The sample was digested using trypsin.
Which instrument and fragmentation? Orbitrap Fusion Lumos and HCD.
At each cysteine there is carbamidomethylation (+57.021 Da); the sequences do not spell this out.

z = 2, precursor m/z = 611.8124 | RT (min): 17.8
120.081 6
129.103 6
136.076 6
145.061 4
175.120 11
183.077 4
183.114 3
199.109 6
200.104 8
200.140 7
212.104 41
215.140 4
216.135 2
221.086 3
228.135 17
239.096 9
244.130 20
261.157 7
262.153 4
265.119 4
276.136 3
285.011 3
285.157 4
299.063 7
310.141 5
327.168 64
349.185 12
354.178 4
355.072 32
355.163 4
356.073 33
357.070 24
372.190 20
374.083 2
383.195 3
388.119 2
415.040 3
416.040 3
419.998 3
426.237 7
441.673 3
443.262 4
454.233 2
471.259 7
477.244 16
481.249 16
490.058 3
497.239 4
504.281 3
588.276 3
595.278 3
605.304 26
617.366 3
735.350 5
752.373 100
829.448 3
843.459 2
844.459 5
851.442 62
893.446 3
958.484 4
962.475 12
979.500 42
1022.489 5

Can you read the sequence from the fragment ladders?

Precursor: m/z 611.8124; charge: 2+; neutral mass: 1221.610 Da.

Reading from the C-terminal end, the y series starts at water plus a proton (19.018):
y1 175.120: +156.102 = R
y2 262.153: +87.033 = S
y3 349.185: +87.032 = S
y4 477.244: +128.059 = Q
y5 605.304: +128.060 = Q
y6 752.373: +147.069 = F
y7 851.442: +99.069 = V
y8 979.500: +128.058 = Q
MH+ - last y ion: 243.12 = a gap, perhaps D + K, or G + W, or R + S

With a proton (1.007) as the starting point, the b ladder from the N-terminus reads:
b2 145.061: +144.054 = a gap, perhaps G + S
b3 244.130: +99.069 = V
b4 372.190: +128.060 = Q
b5 471.259: +99.069 = V

These singly charged ions give only part of the sequence: <gap 144.054>VQVFQQSSR.

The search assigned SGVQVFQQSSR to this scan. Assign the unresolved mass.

SG accounts for the 144.054 gap (calc. 144.053).
Total: 1221.610 Da calculated, 1221.610 Da from the precursor.

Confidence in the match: 0.99
Peak assignments:
  120.081 Imm-F
  145.061 b_2
  175.120 y_1
  200.140 VQ-CO internal
  216.135 a_3
  228.135 VQ internal
  244.130 b_3
  262.153 y_2
  276.136 FQ internal
  285.157 GVQ internal
  349.185 y_3
  354.178 b_4-H2O
  355.163 b_4-NH3
  372.190 b_4
  443.262 a_5
  454.233 b_5-NH3
  471.259 b_5
  477.244 y_4
  481.249 y_8-H2O^2+
  588.276 y_5-NH3
  605.304 y_5
  735.350 y_6-NH3
  752.373 y_6
  851.442 y_7
  962.475 y_8-NH3
  979.500 y_8